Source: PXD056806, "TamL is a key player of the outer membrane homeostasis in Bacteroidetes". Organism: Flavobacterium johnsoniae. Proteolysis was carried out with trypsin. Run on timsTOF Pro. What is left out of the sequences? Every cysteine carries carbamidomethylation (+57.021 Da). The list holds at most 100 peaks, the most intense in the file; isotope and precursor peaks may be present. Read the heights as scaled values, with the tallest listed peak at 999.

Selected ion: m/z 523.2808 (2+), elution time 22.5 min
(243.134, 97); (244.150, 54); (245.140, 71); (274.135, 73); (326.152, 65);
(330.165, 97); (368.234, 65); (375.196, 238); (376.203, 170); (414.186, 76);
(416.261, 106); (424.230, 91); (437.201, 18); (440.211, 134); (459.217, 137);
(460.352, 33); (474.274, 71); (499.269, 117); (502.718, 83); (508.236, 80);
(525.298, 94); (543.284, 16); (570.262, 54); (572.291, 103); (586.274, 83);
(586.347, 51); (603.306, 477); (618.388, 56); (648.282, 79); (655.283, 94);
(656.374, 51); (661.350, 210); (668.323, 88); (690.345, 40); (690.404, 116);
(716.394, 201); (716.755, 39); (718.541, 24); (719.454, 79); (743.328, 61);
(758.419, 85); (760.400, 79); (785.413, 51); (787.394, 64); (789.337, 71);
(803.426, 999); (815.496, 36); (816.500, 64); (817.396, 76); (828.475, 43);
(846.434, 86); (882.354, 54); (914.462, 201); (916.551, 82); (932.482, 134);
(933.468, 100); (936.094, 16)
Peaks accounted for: 375.196 [y3], 474.274 [y4], 603.306 [y5], 716.394 [y6], 803.426 [y7], 932.482 [y8], 243.134 [b2], 330.165 [b3], 572.291 [b5], 785.413 [b7], 586.274 [y5-NH3], 914.462 [y8-H2O]
Putative peptide: LESIEVNNK 99%
Monoisotopic mass: 1044.5451 Da | Mass error: +1.8 ppm | Explained intensity: 45% | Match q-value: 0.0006 | Neutral mass: 1044.547 Da | Specificity: one end was not made by the enzyme | Residues whose order the peaks leave open: N8-K9